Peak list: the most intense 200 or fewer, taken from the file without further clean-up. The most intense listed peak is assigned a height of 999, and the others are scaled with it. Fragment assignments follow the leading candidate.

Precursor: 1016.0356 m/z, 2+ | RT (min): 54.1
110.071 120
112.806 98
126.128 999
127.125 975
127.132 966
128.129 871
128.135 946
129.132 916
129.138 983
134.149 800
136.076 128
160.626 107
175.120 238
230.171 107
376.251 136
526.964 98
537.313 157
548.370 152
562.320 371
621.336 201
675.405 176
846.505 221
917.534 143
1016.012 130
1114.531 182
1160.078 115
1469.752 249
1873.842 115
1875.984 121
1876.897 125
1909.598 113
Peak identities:
175.120 → y1
621.336 → y5
1114.531 → y9
1469.752 → y12
376.251 → b1
562.320 → b3
675.405 → b4
917.534 → b6
136.076 → imm(Y)
126.128 → reporter ion
127.125 → reporter ion
127.132 → reporter ion
128.129 → reporter ion
128.135 → reporter ion
129.132 → reporter ion
129.138 → reporter ion
134.149 → reporter ion
Assignment: [TMTpro]-AADIIEC[Carbamidomethyl]FSVPVSYR - probable
PTMs: a TMTpro tag on the N-terminus and carbamidomethylation on C7
Molecular formula: C85[13C]7H144N20[15N]2O27S
Intensity explained: 84%
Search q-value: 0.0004
Protein's organism: Mus musculus
Measured neutral mass: 2030.057 Da

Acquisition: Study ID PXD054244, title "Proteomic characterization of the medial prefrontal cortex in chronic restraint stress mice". The sample was sourced from Mus musculus. Recorded for this sample: material: medial prefrontal cortex. The digestion used trypsin. Data were collected on Orbitrap Fusion Lumos.